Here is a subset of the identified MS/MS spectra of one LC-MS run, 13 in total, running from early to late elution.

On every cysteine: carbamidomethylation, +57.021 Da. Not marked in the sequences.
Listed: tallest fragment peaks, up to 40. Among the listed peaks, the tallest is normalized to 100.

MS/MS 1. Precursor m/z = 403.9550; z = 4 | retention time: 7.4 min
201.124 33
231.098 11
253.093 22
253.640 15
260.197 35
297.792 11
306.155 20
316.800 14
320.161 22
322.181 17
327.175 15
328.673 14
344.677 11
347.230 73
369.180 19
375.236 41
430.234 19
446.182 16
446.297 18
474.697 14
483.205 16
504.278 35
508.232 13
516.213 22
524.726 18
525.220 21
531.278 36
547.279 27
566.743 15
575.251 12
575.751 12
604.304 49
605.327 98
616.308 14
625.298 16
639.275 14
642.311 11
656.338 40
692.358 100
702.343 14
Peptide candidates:
- KGHMAMHDGTTVSLK (confidence 90%)
Chemical formula: C67H113N21O21S2 | Precursor mass error: +2.9 ppm | Species: Galleria mellonella
Fragment ions:
ion	m/z
y2	260.20
b3-NH3	306.16
y3	347.23
b8-NH3++	446.18
y4	446.30
b9-NH3++	474.70
b9++	483.21
b5-NH3	508.23
b10-H2O++	524.73
b10-NH3++	525.22
b11-H2O++	575.25
b11-NH3++	575.75
b6-NH3	639.28
Likely interfering peptide: LSTEVTR [z=2] - b2 201.12, y3 375.24, y4 504.28, y5 605.33, y6 692.36

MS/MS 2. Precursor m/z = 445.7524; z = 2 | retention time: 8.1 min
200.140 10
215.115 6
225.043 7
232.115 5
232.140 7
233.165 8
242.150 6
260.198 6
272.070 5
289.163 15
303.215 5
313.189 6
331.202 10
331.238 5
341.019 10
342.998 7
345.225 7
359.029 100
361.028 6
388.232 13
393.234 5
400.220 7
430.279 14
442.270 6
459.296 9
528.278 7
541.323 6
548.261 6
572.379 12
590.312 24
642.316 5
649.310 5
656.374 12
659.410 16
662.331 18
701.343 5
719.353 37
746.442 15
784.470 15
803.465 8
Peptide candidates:
- SGSSLQAIK (confidence 99%)
Chemical formula: C37H67N11O14 | Precursor mass error: +3.8 ppm
Fragment ions:
ion	m/z
y2	260.20
y3	331.24
y8-H2O++	393.23
y4-NH3	442.27
y4	459.30
y5	572.38
y6	659.41
y7	746.44
y8	803.47

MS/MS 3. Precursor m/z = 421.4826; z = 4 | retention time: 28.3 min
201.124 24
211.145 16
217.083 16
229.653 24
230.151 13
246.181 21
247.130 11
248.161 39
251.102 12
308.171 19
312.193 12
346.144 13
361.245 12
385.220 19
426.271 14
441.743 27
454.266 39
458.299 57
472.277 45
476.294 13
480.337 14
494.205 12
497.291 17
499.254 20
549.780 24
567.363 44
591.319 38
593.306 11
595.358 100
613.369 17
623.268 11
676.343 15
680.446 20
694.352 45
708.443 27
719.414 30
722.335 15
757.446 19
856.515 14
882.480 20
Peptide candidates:
- KIETITDYKDVMVK (confidence 99%)
Chemical formula: C75H127N17O24S | Precursor mass error: +3.1 ppm | Species: Galleria mellonella
Fragment ions:
ion	m/z
y2	246.18
int(DVM)	346.14
y7++	441.74
b4-H2O	454.27
b4	472.28
y4	476.29
y8++	499.25
y9++	549.78
y5	591.32
y6	719.41
y7	882.48

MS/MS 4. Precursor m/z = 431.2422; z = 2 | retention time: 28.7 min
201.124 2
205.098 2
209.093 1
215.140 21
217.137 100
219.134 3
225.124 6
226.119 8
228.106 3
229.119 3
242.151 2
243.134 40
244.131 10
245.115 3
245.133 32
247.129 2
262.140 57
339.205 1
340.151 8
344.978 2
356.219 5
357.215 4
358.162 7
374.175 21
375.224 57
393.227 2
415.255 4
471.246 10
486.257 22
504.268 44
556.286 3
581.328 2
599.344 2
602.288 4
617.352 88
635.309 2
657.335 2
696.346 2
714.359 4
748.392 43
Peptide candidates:
- LMIELDK (confidence 99%)
Chemical formula: C38H68N8O12S | Precursor mass error: +2.4 ppm
Fragment ions:
ion	m/z
int(LD-CO)	201.12
int(IE-CO)	215.14
a2	217.14
int(IE-H2O)	225.12
int(LD)	229.12
int(IE)	243.13
y2-H2O	244.13
y2-NH3	245.12
b2	245.13
y2	262.14
int(ELD-H2O)	340.15
int(IEL)	356.22
y3-H2O	357.22
int(ELD)	358.16
int(MIE)	374.18
y3	375.22
int(IELD)	471.25
y4-H2O	486.26
y4	504.27
y5-H2O	599.34
y5	617.35
y6	748.39

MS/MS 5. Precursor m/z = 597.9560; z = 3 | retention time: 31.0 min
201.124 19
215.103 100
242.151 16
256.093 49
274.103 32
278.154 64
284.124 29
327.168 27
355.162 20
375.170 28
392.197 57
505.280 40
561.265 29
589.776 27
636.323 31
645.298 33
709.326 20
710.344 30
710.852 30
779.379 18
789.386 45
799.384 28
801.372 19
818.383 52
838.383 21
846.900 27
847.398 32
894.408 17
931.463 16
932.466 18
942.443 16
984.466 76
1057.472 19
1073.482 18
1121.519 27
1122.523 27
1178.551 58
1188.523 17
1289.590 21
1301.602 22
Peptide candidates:
- VDSALQGHGQYMLNMK (confidence 99%)
Chemical formula: C76H122N22O24S2 | Precursor mass error: +1.0 ppm
Fragment ions:
ion	m/z
b2	215.10
int(LQ)	242.15
int(DSA-H2O)	256.09
int(DSA)	274.10
y2	278.15
b3-H2O	284.12
b4-H2O	355.16
y3-NH3	375.17
y3	392.20
y4	505.28
y9++	561.27
y10++	589.78
y5	636.32
y11-NH3++	645.30
y12++	710.34
y12++ isotope	710.85
y14++	789.39
y6	799.38
y15-NH3++	838.38
y15++	846.90
b9-H2O	847.40
y8	984.47
y9	1121.52
y9 isotope	1122.52
y10	1178.55
y11-NH3	1289.59

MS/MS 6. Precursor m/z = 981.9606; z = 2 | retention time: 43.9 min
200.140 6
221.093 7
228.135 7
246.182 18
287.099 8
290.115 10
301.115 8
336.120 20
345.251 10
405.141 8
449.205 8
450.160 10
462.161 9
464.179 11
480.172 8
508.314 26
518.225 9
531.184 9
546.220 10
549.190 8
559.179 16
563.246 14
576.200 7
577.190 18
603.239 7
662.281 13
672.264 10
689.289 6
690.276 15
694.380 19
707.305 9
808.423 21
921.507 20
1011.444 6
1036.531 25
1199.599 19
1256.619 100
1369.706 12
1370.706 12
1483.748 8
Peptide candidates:
- GSYGDNIGYDINGEYVVK (confidence 99%)
Chemical formula: C87H127N21O31 | Precursor mass error: +3.0 ppm | Species: Galleria mellonella
Fragment ions:
ion	m/z
int(NI-CO)	200.14
int(YG)	221.09
int(NI)	228.14
y2	246.18
int(GDN)	287.10
b3-H2O	290.12
int(NGE)	301.12
int(YGD)	336.12
y3	345.25
int(IGYD)	449.21
b5-H2O	462.16
int(NGEY)	464.18
b5	480.17
y4	508.31
b6-NH3	577.19
b7-H2O	689.29
b7-NH3	690.28
y6	694.38
b7	707.31
y7	808.42
y8	921.51
y9	1036.53
y10	1199.60
y11	1256.62
y12	1369.71
y12 isotope	1370.71
y13	1483.75

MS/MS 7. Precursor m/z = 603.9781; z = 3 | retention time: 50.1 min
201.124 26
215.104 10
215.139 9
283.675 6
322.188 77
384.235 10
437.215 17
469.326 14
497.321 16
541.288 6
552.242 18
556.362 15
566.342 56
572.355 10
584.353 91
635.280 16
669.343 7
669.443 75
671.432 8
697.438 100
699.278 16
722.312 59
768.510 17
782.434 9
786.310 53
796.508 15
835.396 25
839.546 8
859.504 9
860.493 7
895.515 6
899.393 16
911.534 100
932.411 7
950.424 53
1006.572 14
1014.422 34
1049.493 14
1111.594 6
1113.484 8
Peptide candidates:
- RLGGISIVDLSM(+15.99)DDFR (confidence 99%)
Chemical formula: C77H128N22O26S | Precursor mass error: +1.9 ppm
Fragment ions:
ion	m/z
int(IS)	201.12
int(VD)	215.10
b6-H2O++	283.68
y2	322.19
b4	384.24
y3	437.22
a5	469.33
b5	497.32
y4	552.24
a6	556.36
b6-H2O	566.34
b6	584.35
y5-CH4SO	635.28
a7	669.44
b7	697.44
y5	699.28
y6-CH4SO	722.31
a8	768.51
y6	786.31
b8	796.51
y7-CH4SO	835.40
y7	899.39
b9	911.53
y8-CH4SO	950.42
y8	1014.42
y9-CH4SO	1049.49
y9	1113.48

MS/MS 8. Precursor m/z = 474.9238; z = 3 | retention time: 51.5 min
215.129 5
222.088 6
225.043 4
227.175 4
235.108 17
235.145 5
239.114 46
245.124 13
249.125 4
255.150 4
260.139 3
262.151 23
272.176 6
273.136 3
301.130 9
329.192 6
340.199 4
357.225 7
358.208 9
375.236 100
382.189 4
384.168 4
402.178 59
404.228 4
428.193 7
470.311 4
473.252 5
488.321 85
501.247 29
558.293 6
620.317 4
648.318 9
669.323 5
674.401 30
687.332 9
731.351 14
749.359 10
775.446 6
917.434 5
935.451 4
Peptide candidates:
- THYVFTWILSR (confidence 99%)
Chemical formula: C69H99N17O16 | Precursor mass error: +2.8 ppm | Species: Galleria mellonella
Fragment ions:
ion	m/z
int(IL)	227.18
b2	239.11
y2-NH3	245.12
int(FT)	249.13
y2	262.15
int(HY-CO)	273.14
int(HY)	301.13
y5-NH3++	329.19
y3-H2O	357.23
y3-NH3	358.21
y3	375.24
b3-H2O	384.17
b3	402.18
y4-H2O	470.31
a4	473.25
y4	488.32
b4	501.25
a5	620.32
b5	648.32
y5	674.40
b6-H2O	731.35
b6	749.36
y6	775.45
b7-H2O	917.43
b7	935.45

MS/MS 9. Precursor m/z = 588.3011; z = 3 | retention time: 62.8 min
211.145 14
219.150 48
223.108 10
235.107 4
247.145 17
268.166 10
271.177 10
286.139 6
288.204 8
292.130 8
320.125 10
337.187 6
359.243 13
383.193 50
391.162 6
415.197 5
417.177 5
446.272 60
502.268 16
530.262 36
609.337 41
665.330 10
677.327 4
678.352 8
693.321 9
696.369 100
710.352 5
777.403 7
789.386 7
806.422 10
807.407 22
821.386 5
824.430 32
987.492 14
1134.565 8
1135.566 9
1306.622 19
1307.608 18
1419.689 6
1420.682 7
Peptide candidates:
- VFPLGDFYQSYSAIR (confidence 99%)
Chemical formula: C84H119N19O23 | Precursor mass error: +5.0 ppm | Species: Galleria mellonella
Fragment ions:
ion	m/z
int(PL)	211.15
a2	219.15
b2	247.15
int(PLG)	268.17
y2-NH3	271.18
int(LGD)	286.14
y2	288.20
int(YQ)	292.13
int(GDF)	320.13
y3	359.24
int(PLGD)	383.19
y4	446.27
int(PLGDF)	530.26
y5	609.34
y6-H2O	678.35
y6	696.37
y12++	710.35
y7-H2O	806.42
y7-NH3	807.41
y7	824.43
y8	987.49
y9	1134.57
y9 isotope	1135.57
y11	1306.62
y12	1419.69
y12 isotope	1420.68

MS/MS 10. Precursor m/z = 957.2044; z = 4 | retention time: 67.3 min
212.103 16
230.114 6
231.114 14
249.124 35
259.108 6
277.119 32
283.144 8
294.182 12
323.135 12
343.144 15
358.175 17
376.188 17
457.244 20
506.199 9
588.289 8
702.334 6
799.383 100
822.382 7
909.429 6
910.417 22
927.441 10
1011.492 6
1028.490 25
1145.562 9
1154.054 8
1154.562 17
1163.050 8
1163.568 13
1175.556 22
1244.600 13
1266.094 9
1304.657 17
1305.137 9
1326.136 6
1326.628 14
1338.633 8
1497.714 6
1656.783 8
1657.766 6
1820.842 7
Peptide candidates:
- EFVVDNKPFGYPFDRPVTESYYFTQPNMYFK (confidence 90%)
Chemical formula: C183H249N39O50S | Precursor mass error: +0.6 ppm | Species: Galleria mellonella
Fragment ions:
ion	m/z
int(PN)	212.10
int(TQ)	230.11
a2	249.12
b2-H2O	259.11
b2	277.12
y2	294.18
int(PNM)	343.14
b3-H2O	358.18
b3	376.19
y3	457.24
y4	588.29
y5	702.33
y6	799.38
y7-NH3	910.42
y7	927.44
y8	1028.49
b20-H2O++	1154.05
b20-NH3++	1154.56
y9	1175.56
b21++	1244.60
b22++	1326.14
b22++ isotope	1326.63
y10	1338.63
y24++	1497.71

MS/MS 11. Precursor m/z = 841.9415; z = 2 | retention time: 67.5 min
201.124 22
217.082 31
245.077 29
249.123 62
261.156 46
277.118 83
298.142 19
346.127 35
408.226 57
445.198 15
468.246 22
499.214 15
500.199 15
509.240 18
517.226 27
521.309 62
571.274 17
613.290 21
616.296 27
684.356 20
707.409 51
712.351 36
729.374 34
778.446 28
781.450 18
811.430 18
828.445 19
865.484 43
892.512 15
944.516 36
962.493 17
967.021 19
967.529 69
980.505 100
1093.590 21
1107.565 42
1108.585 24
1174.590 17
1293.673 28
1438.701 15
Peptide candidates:
- FEISVYYSLLYSAK (confidence 90%)
Chemical formula: C82H119N15O23 | Precursor mass error: +4.8 ppm
Fragment ions:
ion	m/z
y2-NH3	201.12
a2	249.12
b2	277.12
y4	468.25
y7	781.45
y8	944.52
y9	1107.57
y11	1293.67

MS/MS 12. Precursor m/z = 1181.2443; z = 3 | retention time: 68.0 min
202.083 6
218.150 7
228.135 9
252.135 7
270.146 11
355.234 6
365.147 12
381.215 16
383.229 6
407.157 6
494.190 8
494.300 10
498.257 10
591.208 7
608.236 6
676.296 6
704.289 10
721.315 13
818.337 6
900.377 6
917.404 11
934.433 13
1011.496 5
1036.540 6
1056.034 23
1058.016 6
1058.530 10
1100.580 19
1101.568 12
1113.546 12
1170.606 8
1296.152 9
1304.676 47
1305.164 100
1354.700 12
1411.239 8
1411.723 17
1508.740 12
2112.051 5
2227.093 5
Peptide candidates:
- NSYENLNVPTALDFYQTSLRDPAFYQLYAK (confidence 90%)
Chemical formula: C163H237N39O50 | Precursor mass error: -2.6 ppm | Species: Galleria mellonella
Fragment ions:
ion	m/z
b2	202.08
y2	218.15
int(NL)	228.14
int(PTA-H2O)	252.14
int(PTA)	270.15
b3	365.15
y3	381.22
int(PTAL)	383.23
int(YEN)	407.16
b4	494.19
y4	494.30
int(PTALD)	498.26
b5-NH3	591.21
b5	608.24
b6-NH3	704.29
b6	721.32
b7-NH3	818.34
b8-NH3	917.40
b8	934.43
y17++	1056.03
y9	1100.58
y18++	1113.55
y22-NH3++	1296.15
y22++	1304.68
y11-NH3	1354.70
y24++	1411.24

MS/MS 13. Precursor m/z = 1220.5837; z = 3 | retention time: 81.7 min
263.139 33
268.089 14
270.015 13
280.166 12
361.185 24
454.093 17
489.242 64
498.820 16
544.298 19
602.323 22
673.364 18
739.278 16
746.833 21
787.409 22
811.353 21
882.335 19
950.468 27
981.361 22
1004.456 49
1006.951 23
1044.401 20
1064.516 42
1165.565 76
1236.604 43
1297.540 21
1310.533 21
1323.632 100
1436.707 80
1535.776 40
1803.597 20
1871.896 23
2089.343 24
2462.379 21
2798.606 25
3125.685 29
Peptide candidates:
- VTLTEDNYCAELTEVTDGLVLSATNYNALGAGER (confidence 90%)
Chemical formula: C155H247N41O59S | Precursor mass error: -0.4 ppm
Fragment ions:
ion	m/z
y3	361.19
y5	489.24
b5	544.30
y6	602.32
y7	673.36
y8	787.41
y9	950.47
y10	1064.52
y11	1165.57
y12	1236.60
y13	1323.63
y14	1436.71
y15	1535.78

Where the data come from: The sample originates from Galleria mellonella. Conditions of this sample: material: saliva; time: larva; medium: beeswax. Digestion enzyme: trypsin. Measurements were performed with Q Exactive HF as the instrument.